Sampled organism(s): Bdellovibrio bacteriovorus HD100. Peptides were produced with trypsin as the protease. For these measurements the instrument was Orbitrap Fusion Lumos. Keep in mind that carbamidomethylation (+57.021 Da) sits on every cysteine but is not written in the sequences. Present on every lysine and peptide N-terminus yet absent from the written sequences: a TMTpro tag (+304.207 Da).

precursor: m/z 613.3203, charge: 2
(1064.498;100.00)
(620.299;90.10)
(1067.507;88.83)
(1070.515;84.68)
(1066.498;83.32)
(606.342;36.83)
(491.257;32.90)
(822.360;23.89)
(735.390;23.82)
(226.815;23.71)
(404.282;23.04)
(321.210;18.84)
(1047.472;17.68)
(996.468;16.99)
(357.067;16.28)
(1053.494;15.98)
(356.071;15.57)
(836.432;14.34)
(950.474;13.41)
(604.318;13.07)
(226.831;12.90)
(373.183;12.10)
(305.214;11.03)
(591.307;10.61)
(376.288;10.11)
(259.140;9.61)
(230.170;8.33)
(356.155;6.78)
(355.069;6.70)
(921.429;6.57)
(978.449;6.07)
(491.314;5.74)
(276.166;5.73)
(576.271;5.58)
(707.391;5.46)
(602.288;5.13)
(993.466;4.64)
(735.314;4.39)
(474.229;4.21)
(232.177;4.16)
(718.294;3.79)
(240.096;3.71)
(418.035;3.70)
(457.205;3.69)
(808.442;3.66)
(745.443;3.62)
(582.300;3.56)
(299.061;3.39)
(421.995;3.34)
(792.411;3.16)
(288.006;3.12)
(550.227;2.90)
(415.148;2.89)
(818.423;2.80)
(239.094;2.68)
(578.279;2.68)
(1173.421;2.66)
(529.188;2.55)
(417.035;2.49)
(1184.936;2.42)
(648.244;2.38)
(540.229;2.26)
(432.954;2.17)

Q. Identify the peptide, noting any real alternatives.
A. VSDETNTR
Reliability: 99%
Alternatives: -

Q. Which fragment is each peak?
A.
| m/z | ion |
|---|---|
| 259.140 | y2-NH3 |
| 276.166 | y2 |
| 305.214 | whole tag |
| 373.183 | y3-NH3 |
| 376.288 | a1 |
| 404.282 | b1 |
| 474.229 | y4-NH3 |
| 491.257 | y4 |
| 491.314 | b2 |
| 602.288 | y5-H2O |
| 604.318 | prec-H2O^2 |
| 606.342 | b3 |
| 620.299 | y5 |
| 707.391 | a4 |
| 718.294 | y6-NH3 |
| 735.390 | b4 |
| 808.442 | a5 |
| 818.423 | b5-H2O |
| 822.360 | y7 |
| 836.432 | b5 |
| 950.474 | b6 |

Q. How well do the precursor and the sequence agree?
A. Expected m/z 613.3208; deviation -0.8 ppm.

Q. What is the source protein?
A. Sigma factor sigB regulation protein rsbU (rsbU, Q6MKI6), residues 163 to 170.